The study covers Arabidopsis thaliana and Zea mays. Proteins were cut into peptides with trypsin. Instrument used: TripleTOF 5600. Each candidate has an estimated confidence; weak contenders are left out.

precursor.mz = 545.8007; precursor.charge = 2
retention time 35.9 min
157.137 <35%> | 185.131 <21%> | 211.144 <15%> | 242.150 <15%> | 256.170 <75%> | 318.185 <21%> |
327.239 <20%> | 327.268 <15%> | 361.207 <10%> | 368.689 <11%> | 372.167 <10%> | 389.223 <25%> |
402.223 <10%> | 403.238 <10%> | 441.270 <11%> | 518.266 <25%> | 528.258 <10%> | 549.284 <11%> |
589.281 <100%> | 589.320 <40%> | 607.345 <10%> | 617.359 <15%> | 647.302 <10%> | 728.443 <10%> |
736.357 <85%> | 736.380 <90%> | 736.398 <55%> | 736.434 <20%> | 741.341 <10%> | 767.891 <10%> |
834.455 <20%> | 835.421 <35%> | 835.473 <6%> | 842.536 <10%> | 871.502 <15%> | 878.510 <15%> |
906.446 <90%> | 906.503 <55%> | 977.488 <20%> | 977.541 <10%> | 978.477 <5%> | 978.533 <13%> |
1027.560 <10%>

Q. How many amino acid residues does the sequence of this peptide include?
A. The peptide is 10 residues long.

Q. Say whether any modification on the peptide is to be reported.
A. No reportable modification.

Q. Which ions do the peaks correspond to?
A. 389.223 (y3), 518.266 (y4), 589.281 (y5), 736.357 (y6), 368.689 (y6^2), 835.421 (y7), 906.446 (y8), 977.488 (y9), 185.131 (b2), 256.170 (b3), 157.137 (a2), 242.150 (AAV internal), 318.185 (AVF internal), 978.477 (y9 isotope)

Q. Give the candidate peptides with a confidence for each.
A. LAAVFAEVDR [99%]

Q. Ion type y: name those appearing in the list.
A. y3, y4, y5, y6, y7, y8 and y9.

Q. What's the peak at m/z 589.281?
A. The ion y5 accounts for m/z 589.281: the last 5 residues (AEVDR), charge 1+.

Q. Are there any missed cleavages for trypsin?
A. None present.